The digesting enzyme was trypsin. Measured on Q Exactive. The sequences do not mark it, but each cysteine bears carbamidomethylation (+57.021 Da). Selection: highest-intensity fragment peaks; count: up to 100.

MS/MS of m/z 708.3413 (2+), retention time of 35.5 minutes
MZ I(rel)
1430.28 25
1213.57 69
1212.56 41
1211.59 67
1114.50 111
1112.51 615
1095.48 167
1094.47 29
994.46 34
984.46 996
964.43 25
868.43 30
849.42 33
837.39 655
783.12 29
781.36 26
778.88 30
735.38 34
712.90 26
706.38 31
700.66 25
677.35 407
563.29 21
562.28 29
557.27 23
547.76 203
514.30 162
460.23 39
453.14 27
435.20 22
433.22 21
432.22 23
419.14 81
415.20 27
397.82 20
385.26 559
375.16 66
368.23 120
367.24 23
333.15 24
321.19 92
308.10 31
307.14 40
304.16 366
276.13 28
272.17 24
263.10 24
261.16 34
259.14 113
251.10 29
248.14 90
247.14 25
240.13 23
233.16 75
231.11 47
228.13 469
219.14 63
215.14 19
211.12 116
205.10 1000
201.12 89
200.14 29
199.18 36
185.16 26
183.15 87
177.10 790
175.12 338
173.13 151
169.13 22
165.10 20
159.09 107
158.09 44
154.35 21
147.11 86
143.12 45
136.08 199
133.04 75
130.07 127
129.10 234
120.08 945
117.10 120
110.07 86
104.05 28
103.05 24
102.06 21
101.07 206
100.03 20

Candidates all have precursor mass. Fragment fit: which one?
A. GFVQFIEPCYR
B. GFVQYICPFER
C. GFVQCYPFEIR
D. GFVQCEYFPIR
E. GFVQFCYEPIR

Option: E; peptide: GFVQFCYEPIR.

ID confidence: very high, 99%
Assigned peaks:
y_1: 175.12
y_3: 385.26
y_4: 514.30
y_5: 677.35
y_6: 837.39
y_7: 984.46
y_9: 1211.59
b_2: 205.10
b_3: 304.16
b_4: 432.22
y_1-NH3: 158.09
y_3-H2O: 367.24
y_3-NH3: 368.23
y_8-NH3: 1095.48
y_8-H2O(2+): 547.76
b_4-NH3: 415.20
a_2: 177.10
VQ-CO internal: 200.14
VQ internal: 228.13
FV internal: 247.14
QF-CO internal: 248.14
QF internal: 276.13
FC internal: 308.10
CYE internal: 453.14
immonium Q: 101.07
immonium E: 102.06
immonium F: 120.08
immonium C(cam): 133.04
immonium Y: 136.08